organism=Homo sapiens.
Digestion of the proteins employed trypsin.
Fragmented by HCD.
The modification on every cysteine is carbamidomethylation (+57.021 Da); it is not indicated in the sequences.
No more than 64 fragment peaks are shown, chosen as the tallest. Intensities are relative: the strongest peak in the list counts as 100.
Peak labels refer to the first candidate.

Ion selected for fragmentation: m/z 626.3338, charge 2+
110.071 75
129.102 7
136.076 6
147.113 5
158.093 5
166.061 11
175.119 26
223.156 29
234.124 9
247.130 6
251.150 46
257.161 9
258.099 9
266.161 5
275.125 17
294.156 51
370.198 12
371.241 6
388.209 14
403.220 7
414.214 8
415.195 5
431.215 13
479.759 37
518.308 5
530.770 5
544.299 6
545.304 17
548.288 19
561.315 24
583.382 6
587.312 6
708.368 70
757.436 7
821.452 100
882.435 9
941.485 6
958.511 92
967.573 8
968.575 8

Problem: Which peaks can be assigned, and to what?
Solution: {"821.452": "y6", "958.511": "y7", "110.071": "immonium H", "708.368": "y5", "294.156": "b2", "251.150": "HL internal", "479.759": "y7++", "223.156": "HL-CO internal", "175.119": "y1", "548.288": "y8++", "275.125": "HH internal", "545.304": "y4", "388.209": "HHL internal", "431.215": "b3", "414.214": "y3-H2O", "403.220": "a3", "129.102": "a1", "136.076": "immonium Y", "247.130": "HH-CO internal", "544.299": "b4", "941.485": "y7-NH3", "415.195": "y3-NH3", "158.093": "y1-NH3", "530.770": "b8-NH3++", "266.161": "a2"}

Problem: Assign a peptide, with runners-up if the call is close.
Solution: (carb)-LHHLYIQER (0.99)

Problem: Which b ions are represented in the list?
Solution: b2, b3 and b4.

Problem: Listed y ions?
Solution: y1, y4, y5, y6, y7 and y8.

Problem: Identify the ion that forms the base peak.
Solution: m/z 821.452 is identified as y6, representing the last 6 residues (LYIQER), charge 1+.

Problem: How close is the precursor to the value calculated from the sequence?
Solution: Calculated m/z: 626.3333; error: +0.8 ppm.